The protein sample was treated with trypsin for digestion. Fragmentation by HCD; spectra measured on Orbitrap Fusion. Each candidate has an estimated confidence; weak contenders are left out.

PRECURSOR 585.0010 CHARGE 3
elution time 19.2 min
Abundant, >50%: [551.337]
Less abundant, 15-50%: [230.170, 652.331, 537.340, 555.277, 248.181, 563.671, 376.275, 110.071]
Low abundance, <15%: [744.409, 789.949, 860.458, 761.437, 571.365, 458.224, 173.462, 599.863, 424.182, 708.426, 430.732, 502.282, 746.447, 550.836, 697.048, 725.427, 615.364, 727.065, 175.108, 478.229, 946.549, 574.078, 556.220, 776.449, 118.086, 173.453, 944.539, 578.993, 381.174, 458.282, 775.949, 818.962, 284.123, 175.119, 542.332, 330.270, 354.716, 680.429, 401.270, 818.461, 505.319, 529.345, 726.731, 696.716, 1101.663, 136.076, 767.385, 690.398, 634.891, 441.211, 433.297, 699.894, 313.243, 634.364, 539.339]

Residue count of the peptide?
It has 14 residues.

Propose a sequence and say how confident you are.
(+229.16)-GGGTLEK(+229.16)PPPGEGV
Reliability: firm, 99%
Alternative assignments: -

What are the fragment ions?
y1 at 118.086, y2 at 175.108, y5 at 458.224, y6 at 555.277, y7 at 652.331, b4 at 502.282, b5 at 615.364, b6 at 744.409, b7 at 1101.663, b7++ at 551.337, b8++ at 599.863, b11++ at 725.427, b12++ at 789.949, b13++ at 818.461, b7-H2O++ at 542.332, p-H2O+++ at 578.993, internal PGE at 284.123, internal PPGE at 381.174, internal PPPGE at 478.229, intact tag at 230.170, b13++ M+1 at 818.962

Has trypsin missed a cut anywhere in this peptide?
No, none.

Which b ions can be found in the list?
b4, b5, b6, b7, b8, b11, b12 and b13.

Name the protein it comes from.
Tektin-like protein 1 (TEKTL1, Q8IYK2), residues 80 to 93.

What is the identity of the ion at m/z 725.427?
What appears at m/z 725.427 is b11++, namely the first 11 residues (GGGTLEKPPPG), charge 2+.